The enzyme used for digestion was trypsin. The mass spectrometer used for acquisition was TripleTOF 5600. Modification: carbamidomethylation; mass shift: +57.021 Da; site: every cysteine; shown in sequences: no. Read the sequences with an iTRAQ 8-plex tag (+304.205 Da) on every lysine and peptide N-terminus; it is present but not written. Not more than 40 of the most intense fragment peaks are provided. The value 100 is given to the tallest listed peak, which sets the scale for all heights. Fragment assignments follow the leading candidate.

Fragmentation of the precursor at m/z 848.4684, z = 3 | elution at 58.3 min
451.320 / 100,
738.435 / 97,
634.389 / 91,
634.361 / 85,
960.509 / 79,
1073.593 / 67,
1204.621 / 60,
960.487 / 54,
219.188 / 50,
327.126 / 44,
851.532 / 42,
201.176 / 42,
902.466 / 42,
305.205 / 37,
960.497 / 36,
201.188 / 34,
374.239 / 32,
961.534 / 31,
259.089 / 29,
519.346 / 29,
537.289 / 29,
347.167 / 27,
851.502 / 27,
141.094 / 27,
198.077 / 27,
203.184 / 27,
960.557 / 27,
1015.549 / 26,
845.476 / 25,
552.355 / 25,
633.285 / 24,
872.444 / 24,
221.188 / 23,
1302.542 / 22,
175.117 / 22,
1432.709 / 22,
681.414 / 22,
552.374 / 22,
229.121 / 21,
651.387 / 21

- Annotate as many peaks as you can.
  451.320: y_1; 519.346: b_2; 552.374: y_2; 634.361: b_3; 681.414: y_3; 738.435: y_4; 845.476: b_5; 851.502: y_5; 960.497: b_6; 1073.593: b_7; 1204.621: b_8; 1432.709: b_10

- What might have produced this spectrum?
  TIDPNDLMLDFILGETK
P(correct): 99%

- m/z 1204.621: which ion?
  At m/z 1204.621 the ion is b_8, which denotes the first 8 residues (TIDPNDLM), charge 1+.

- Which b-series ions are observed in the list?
  b2, b3, b5, b6, b7, b8 and b10.